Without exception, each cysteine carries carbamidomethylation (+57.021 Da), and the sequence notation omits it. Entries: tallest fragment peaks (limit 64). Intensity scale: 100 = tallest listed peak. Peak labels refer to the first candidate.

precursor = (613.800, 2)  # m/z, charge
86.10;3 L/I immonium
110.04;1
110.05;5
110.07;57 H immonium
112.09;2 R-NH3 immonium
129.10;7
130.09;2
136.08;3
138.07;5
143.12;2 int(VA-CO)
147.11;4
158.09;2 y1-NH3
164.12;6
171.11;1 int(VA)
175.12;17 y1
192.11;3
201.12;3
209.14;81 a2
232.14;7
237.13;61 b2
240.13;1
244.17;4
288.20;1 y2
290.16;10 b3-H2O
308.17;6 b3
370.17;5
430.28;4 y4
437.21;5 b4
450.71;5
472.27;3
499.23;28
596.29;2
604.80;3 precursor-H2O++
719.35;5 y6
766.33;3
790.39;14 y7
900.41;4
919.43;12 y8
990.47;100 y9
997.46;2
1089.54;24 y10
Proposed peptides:
- HVAEACEAALR, 0.99
Backbone bonds with an ion: 8 of 10
Observed mass: 1225.585 Da
Residues the ladder does not order: C6-E7

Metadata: Sample origin: Methylocystis hydrogenophila. Conditions of this sample: strain: SC2; material: cells. Peptides were generated by digestion with trypsin. Mass spectrometer: Q Exactive.